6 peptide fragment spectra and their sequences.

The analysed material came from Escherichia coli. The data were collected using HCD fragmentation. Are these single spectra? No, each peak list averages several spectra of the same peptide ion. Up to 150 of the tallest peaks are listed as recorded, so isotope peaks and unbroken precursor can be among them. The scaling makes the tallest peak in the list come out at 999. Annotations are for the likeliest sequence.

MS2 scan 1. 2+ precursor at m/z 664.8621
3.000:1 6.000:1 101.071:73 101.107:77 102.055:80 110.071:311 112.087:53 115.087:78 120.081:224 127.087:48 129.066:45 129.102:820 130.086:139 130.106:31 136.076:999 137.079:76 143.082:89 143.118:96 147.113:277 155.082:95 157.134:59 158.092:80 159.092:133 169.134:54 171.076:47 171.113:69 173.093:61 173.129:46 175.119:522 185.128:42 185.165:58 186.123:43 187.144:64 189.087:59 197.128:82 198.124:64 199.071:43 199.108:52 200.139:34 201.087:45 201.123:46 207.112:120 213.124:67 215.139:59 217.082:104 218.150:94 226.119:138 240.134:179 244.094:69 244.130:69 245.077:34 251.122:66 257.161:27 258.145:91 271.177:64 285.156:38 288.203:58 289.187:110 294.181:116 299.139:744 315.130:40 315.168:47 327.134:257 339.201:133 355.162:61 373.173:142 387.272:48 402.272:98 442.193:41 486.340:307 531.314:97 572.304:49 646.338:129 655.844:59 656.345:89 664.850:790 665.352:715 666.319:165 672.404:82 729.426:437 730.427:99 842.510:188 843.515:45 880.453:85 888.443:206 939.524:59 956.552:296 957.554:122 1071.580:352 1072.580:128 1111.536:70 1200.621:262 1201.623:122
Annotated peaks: y1 = 175.119; y7 = 729.426; y10 = 1071.580; y4 = 486.340; y9 = 956.552; y11 = 1200.621; y8 = 842.510; b2-H2O = 240.134; b3 = 373.173; y10 iso1 = 1072.580; y11 iso1 = 1201.623; y9 iso1 = 957.554; y7 iso1 = 730.427; b2 = 258.145; p-NH3++ = 656.345; y6 = 672.404; Imm-E = 102.055; y1-NH3 = 158.092; a1 = 101.107; internal-GAD = 244.094; y2-NH3 = 271.177; b3-H2O = 355.162; y9-NH3 = 939.524; y2 = 288.203; Imm-R-NH3 = 112.087; y3 = 387.272; y8 iso1 = 843.515; internal-NLG = 285.156
Peptide call: KEN(+0.98)NLGADVVLR (high, 99%)

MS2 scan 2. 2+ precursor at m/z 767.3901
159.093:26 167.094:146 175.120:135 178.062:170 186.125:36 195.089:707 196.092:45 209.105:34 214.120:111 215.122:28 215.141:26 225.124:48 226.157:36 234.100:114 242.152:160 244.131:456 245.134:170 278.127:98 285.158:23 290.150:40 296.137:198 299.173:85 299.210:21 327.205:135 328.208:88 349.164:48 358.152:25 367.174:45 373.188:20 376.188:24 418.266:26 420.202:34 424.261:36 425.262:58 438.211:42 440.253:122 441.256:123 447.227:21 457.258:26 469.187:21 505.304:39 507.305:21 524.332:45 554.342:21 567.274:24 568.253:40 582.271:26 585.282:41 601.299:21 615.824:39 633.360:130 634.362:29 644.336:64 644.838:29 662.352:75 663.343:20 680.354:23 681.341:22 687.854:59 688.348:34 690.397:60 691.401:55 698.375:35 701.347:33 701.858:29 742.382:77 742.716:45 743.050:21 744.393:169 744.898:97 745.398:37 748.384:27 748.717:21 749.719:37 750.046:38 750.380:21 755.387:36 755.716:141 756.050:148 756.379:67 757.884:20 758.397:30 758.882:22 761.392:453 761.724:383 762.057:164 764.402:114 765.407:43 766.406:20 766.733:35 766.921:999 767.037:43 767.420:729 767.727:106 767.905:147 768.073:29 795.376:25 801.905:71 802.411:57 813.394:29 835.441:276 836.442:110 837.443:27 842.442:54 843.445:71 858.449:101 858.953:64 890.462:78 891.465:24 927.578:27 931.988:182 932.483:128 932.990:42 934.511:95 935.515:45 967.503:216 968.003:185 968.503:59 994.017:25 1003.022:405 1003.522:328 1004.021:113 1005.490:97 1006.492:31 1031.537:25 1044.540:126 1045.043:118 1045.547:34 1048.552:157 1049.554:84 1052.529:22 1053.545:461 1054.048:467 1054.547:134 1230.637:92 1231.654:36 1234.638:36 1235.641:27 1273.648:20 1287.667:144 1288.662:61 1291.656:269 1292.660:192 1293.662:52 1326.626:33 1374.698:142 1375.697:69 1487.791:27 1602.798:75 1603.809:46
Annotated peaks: y9 = 835.441; b2 = 242.152; y7 = 633.360; y8 = 764.402; y9 iso1 = 836.442; y10 = 934.511; b3 = 299.173; b2-NH3 = 225.124; y10 iso1 = 935.515; y8 iso1 = 765.407; y5 = 505.304; p-H2O++ = 758.397; y7 iso1 = 634.362; y9 iso2 = 837.443; Imm-W = 159.093; b5-H2O = 582.271; y4 = 418.266; b6-H2O = 681.341; p-NH3++ = 758.882; y8 iso2 = 766.406
Peptide call: IQGWN(+0.98)VAMGASGTIK (fairly high, 90%)

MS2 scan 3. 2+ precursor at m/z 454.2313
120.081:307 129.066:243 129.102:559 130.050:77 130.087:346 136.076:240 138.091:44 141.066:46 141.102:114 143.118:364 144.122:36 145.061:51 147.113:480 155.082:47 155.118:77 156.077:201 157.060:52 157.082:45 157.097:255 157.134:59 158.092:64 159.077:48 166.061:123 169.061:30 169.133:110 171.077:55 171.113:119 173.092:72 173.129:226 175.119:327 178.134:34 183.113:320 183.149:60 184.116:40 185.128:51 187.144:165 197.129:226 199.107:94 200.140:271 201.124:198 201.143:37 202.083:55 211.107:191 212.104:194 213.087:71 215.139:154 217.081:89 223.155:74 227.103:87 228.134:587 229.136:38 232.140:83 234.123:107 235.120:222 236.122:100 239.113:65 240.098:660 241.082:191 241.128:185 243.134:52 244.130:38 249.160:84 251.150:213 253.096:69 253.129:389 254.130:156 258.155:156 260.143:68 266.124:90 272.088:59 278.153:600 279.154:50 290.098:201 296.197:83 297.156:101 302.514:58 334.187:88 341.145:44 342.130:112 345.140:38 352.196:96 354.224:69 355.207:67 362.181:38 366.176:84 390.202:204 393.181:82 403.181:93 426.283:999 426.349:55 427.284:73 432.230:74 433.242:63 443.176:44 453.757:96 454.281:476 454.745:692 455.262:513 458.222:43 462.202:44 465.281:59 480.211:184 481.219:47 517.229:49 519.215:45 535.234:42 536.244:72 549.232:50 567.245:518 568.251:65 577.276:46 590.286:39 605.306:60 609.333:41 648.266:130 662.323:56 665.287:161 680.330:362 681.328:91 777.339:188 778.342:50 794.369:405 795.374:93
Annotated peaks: y2 = 278.153; b2 = 228.134; y1-H2O = 129.102; y5 = 567.245; y1 = 147.113; y7 = 794.369; y6 = 680.330; y1-NH3 = 130.087; a2 = 200.140; internal-SSD = 290.098; b2-NH3 = 211.107; y7-NH3 = 777.339; y4 = 480.211; internal-ISSD = 403.181; y7 iso1 = 795.374; y6 iso1 = 681.328; y3 = 393.181; y2-H2O = 260.143; y5 iso1 = 568.251; internal-SSD-H2O = 272.088; y6-H2O = 662.323; y5-H2O = 549.232; y7-NH3 iso1 = 778.342; y2 iso1 = 279.154; y4 iso1 = 481.219; y4-H2O = 462.202; b2 iso1 = 229.136; a2 iso1 = 201.143
Peptide call: INISSDMK (high, 99%)

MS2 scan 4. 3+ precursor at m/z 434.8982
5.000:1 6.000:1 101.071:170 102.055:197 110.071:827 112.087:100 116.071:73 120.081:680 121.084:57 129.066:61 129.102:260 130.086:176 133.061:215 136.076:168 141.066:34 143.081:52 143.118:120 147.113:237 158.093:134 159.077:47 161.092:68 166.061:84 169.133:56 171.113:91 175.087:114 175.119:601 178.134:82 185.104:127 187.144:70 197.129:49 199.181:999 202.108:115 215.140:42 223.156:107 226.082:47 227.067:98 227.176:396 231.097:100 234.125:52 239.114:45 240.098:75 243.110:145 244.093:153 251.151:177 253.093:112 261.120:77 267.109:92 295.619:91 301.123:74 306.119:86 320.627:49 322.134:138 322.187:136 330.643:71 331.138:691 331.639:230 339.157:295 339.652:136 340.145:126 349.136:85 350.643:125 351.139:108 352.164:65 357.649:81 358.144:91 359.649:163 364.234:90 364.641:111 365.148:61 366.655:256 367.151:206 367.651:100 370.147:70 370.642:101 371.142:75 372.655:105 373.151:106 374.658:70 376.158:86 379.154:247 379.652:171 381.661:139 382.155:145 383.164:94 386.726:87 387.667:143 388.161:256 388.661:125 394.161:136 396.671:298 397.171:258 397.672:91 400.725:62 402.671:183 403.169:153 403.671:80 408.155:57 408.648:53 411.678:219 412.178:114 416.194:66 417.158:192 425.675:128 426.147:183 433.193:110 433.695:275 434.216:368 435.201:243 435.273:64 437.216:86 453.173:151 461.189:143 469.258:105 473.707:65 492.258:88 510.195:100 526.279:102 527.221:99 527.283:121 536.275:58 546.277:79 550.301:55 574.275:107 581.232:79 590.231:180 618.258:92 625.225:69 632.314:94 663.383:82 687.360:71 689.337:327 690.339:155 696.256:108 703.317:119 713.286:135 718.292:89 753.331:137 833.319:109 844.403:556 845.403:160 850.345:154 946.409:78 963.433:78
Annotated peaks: a2 = 199.181; Imm-H = 110.071; b2 = 227.176; y1 = 133.061; Imm-E = 102.055; y7-NH3++ = 417.158; Imm-Q = 101.071; y7 = 850.345; y2-NH3 = 244.093; internal-ADHE = 453.173; y2-H2O = 243.110; internal-HADH = 461.189; internal-LHA = 322.187; y6 = 713.286; y7++ = 425.675; y7-NH3 = 833.319; y6-NH3 = 696.256; y4-NH3 = 510.195; y4 = 527.221; internal-ILH = 364.234; internal-LHAD = 437.216; y8 = 963.433; y8-NH3 = 946.409; y2 = 261.120; y5-NH3 = 625.225; y8-NH3++ = 473.707; internal-ILHA = 435.273
Peptide call: ILILHADHEQN (high, 99%)

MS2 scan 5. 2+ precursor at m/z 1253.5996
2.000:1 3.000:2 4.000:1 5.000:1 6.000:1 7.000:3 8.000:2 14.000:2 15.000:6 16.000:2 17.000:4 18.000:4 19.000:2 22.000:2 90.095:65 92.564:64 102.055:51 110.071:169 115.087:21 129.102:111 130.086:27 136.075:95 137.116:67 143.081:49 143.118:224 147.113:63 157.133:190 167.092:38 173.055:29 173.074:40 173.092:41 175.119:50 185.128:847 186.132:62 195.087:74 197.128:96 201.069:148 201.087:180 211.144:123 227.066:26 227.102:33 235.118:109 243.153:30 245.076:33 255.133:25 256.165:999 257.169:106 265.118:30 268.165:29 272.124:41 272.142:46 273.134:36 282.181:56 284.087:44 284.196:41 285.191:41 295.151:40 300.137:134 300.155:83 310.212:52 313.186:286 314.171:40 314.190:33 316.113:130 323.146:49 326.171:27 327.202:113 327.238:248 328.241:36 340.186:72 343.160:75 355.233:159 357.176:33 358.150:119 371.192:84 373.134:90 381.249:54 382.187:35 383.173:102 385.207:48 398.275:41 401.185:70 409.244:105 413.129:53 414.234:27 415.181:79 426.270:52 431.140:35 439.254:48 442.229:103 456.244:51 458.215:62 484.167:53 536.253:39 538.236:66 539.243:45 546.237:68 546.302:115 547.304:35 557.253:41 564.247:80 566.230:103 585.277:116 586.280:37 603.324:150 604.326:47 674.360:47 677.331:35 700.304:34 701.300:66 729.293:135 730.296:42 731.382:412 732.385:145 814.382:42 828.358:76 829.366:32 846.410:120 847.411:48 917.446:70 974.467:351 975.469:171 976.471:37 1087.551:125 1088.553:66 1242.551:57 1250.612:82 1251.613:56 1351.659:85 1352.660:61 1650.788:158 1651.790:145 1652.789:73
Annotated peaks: b3 = 256.165; b2 = 185.128; y7 = 731.382; y10 = 974.467; internal-AAVA = 313.186; a4 = 327.238; a2 = 157.133; internal-AE = 201.087; y10 iso1 = 975.469; Imm-H = 110.071; b4 = 355.233; y16 = 1650.788; y5 = 603.324; internal-PC = 201.069; y16 iso1 = 1651.790; y7 iso1 = 732.385; internal-PCV = 300.137; internal-AED = 316.113; y11 = 1087.551; y8 = 846.410; internal-GHY = 358.150; y4 = 546.302; y1-H2O = 129.102; b3 iso1 = 257.169; y3 = 409.244; Imm-Y = 136.075; internal-AEDG = 373.134; y13 = 1351.659; internal-AVAE = 371.192; internal-VAE = 300.155; y12 = 1250.612; internal-PCVTY = 564.247; internal-VAED = 415.181; internal-GH = 195.087; y16 iso2 = 1652.789; internal-PCVT = 401.185; y9 = 917.446; y11 iso1 = 1088.553; y1 = 147.113; b2 iso1 = 186.132; y13 iso1 = 1352.660; y12 iso1 = 1251.613; b5 = 426.270; Imm-E = 102.055; internal-GAGH = 323.146; internal-AA = 143.081; y8 iso1 = 847.411; y6 = 674.360; y5 iso1 = 604.326; a5 = 398.275; internal-AE-CO = 173.092; internal-PC-CO = 173.074; internal-GH-CO = 167.092; y10 iso2 = 976.471; a4 iso1 = 328.241; y4 iso1 = 547.304; internal-EDGE = 431.140; internal-PCVTYI = 677.331; internal-IGAD = 357.176; internal-AAVA iso1 = 314.190; internal-EP = 227.102; internal-ED = 245.076; internal-TY = 265.118; internal-DG = 173.055; y1-NH3 = 130.086; internal-ED-H2O = 227.066; internal-AA-CO = 115.087
Peptide call: IAAVAEDGEPCVTYIGADGAGHYVK (high, 99%)

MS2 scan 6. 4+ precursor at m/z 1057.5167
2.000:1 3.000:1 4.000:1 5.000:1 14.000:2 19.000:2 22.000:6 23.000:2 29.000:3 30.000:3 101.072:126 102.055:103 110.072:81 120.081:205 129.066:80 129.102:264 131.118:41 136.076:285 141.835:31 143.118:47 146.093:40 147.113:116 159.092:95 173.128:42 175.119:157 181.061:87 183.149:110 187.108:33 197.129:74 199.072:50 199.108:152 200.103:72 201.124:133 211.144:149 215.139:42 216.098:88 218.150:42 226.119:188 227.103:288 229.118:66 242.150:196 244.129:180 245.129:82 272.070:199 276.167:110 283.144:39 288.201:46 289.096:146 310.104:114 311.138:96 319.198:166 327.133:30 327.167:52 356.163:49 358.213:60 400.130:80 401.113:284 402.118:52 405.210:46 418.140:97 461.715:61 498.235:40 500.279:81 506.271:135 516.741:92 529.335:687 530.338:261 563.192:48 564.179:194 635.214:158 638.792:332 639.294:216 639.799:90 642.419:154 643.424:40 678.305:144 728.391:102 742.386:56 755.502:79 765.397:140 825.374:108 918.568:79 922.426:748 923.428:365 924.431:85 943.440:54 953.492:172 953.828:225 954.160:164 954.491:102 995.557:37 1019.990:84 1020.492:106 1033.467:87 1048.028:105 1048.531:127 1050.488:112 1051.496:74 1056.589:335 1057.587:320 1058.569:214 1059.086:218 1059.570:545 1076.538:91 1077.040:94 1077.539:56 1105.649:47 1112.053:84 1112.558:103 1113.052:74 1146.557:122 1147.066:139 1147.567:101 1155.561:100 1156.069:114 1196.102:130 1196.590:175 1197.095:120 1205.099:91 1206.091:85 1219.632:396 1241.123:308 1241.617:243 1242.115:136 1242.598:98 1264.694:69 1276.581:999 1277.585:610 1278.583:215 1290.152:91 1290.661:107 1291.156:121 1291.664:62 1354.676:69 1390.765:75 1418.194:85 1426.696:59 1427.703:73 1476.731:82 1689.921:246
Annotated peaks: y11 = 1276.581; y8 = 922.426; y11 iso1 = 1277.585; y8 iso1 = 923.428; y11++ = 638.792; y11++ iso1 = 639.294; y11 iso2 = 1278.583; Imm-F = 120.081; b2 = 242.150; internal-SGV-H2O = 226.119; internal-SGV = 244.129; b22-H2O++ iso1 = 1196.590; y1 = 175.119; y6 = 678.305; b21-H2O++ iso1 = 1147.066; b22-H2O++ = 1196.102; Imm-Q = 101.072; b21-H2O++ = 1146.557; b24++ iso2 = 1291.156; b22-H2O++ iso2 = 1197.095; b21++ iso1 = 1156.069; y9 = 1050.488; y2 = 276.167; y7 = 825.374; b24++ iso1 = 1290.661; b18++ iso1 = 1020.492; Imm-E = 102.055; b20++ iso1 = 1112.558; b21-H2O++ iso2 = 1147.567; b21++ = 1155.561; b19++ iso1 = 1077.040; y9-H2O++ = 516.741; b22++ = 1205.099; b24++ = 1290.152; b19++ = 1076.538; y11++ iso2 = 639.799; y9-NH3 = 1033.467; y8 iso2 = 924.431; b27-NH3++ = 1418.194; b20++ = 1112.053; b18++ = 1019.990; Imm-H = 110.072; y9 iso1 = 1051.496; b20++ iso2 = 1113.052; b25++ = 1354.676; b11 = 1264.694; b24++ iso3 = 1291.664; y8++ = 461.715; b27++ = 1426.696; b19++ iso2 = 1077.539; y3 = 405.210
Peptide call: IQAILQAFHEIFGEGSC(+57.02)HIASVAVESGVPEQPFGSEETR (high, 99%)